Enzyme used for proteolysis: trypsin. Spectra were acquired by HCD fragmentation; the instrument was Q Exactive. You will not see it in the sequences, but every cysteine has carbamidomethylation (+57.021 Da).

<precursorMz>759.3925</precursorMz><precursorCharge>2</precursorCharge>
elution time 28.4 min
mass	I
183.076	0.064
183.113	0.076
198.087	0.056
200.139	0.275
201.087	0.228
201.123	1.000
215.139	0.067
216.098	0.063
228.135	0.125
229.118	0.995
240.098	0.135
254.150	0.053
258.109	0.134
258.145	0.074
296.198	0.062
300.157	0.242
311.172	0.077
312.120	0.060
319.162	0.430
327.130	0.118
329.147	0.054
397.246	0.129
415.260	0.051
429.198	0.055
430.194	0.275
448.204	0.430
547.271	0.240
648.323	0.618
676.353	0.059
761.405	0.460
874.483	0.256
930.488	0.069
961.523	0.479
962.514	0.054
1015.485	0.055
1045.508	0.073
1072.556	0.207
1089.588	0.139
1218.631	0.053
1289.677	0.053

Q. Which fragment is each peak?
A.
319.16: y3 +GDK
448.20: y4 +E
547.27: y5 +V
648.32: y6 +T
761.41: y7 +I
874.48: y8 +L
961.52: y9 +S
1089.59: y10 +Q
1218.63: y11 +E
1289.68: y12 +A
229.12: b2 +VE
300.16: b3 +A
429.20: b4 +E
430.19: y4-H2O
1072.56: y10-NH3
201.12: a2
183.08: internal EA-H2O
198.09: internal QS-H2O
201.09: internal EA
215.14: internal IT
216.10: internal QS
240.10: internal EQ-H2O
258.11: internal EQ
329.15: internal AEQ

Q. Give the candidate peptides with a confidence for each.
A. VEAEQSLITVEGDK
Match confidence: 0.99
Other candidates: none

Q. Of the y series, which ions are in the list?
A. y3, y4, y5, y6, y7, y8, y9, y10, y11 and y12.

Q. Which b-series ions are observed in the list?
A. b2, b3 and b4.

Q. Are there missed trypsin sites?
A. Zero.